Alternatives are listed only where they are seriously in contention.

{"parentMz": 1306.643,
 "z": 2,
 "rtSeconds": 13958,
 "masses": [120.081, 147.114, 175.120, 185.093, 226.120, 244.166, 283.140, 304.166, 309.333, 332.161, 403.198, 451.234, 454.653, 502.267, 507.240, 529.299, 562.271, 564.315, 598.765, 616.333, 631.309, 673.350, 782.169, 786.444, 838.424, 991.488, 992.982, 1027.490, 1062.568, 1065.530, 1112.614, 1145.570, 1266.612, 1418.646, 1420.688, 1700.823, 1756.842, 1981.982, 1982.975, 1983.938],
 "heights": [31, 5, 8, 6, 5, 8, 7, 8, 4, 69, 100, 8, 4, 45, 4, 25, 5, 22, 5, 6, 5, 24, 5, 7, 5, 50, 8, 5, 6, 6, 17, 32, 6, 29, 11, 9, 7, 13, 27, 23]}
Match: [Acetyl]-AAFAVEPQGPALGSEPMMLGSPTSPK, probability 99%
PTMs: acetylation on the N-terminus; Chemical formula: C115H182N28O37S2; Theoretical neutral mass: 2611.2662 Da; Intensity explained: 81%; Protein: Nucleoporin NUP35 (NUP35, Q8NFH5); Organism: Homo sapiens; Precursor neutral mass: 2611.271 Da
Peaks accounted for:
* 147.114 = y1
* 244.166 = y2
* 529.299 = y5
* 616.333 = y6
* 673.350 = y7
* 786.444 = y8
* 1145.570 = y11
* 1418.646 = y14
* 1756.842 = y18
* 1981.982 = y20
* 991.488 = y20++
* 185.093 = b2
* 332.161 = b3
* 403.198 = b4
* 502.267 = b5
* 631.309 = b6
* 838.424 = b8-H2O
* 304.166 = a3
* 226.120 = internal PQ
* 283.140 = internal PQG
* 451.234 = internal PQGPA
* 564.315 = internal PQGPAL
* 120.081 = imm. F
* 1982.975 = y20 M+1

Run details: Organism of origin: Homo sapiens. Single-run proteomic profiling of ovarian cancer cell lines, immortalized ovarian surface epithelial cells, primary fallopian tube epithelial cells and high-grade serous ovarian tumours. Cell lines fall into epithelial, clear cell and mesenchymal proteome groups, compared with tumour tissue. The sample: material: cell line; strain: A2780. Proteolysis was carried out with trypsin. The spectra were recorded with HCD fragmentation.